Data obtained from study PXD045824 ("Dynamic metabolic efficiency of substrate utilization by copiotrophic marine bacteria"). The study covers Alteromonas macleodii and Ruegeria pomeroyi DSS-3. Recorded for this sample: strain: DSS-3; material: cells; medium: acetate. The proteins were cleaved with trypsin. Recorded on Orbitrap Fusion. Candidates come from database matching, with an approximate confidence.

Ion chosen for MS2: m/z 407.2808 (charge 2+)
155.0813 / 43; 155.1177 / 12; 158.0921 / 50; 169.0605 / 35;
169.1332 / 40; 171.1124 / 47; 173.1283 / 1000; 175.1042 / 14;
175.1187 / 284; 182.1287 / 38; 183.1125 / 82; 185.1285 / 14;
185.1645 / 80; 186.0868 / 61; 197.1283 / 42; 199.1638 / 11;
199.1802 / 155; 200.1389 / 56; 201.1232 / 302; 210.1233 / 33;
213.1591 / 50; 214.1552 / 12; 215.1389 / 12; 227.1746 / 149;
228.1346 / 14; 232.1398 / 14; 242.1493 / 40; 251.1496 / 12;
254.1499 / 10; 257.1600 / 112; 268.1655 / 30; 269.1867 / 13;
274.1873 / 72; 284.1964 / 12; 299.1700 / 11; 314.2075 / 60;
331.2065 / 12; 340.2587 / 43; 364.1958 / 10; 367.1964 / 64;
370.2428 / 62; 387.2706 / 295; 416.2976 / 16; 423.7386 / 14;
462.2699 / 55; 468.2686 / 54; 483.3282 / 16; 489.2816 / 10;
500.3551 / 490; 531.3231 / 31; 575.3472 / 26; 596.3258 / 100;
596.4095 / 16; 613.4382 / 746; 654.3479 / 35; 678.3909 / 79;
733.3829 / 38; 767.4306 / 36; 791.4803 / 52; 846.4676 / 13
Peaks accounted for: 158.0921 -> y1-17 | 173.1283 -> a2 | 175.1187 -> y1 | 183.1125 -> b2-18 | 185.1645 -> int(LV-28) | 199.1802 -> int(LL-28) | 201.1232 -> b2 | 213.1591 -> int(LV) | 227.1746 -> int(LL) | 257.1600 -> y2-17 | 274.1873 -> y2 | 314.2075 -> b3 | 340.2587 -> int(LLL) | 370.2428 -> y3-17 | 387.2706 -> y3 | 483.3282 -> y4-17 | 500.3551 -> y4 | 596.4095 -> y5-17 | 613.4382 -> y5
Proposed peptide: SLLLLVR (0.98)
PTMs: none | Precursor error: -1.6 ppm | Share of listed intensity explained: 76% | Bond coverage: 5 of 6 | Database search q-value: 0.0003 | Neutral mass: 812.547 Da | Stretches of unproven order: S1-L2
Apparently also in the isolation window: AGIGQLFDRLK/3 at m/z 406.57, with 242.1493 -> b3 | 299.1700 -> b4 | 416.2976 -> y3 | 531.3231 -> y4 | 678.3909 -> y5 | 791.4803 -> y6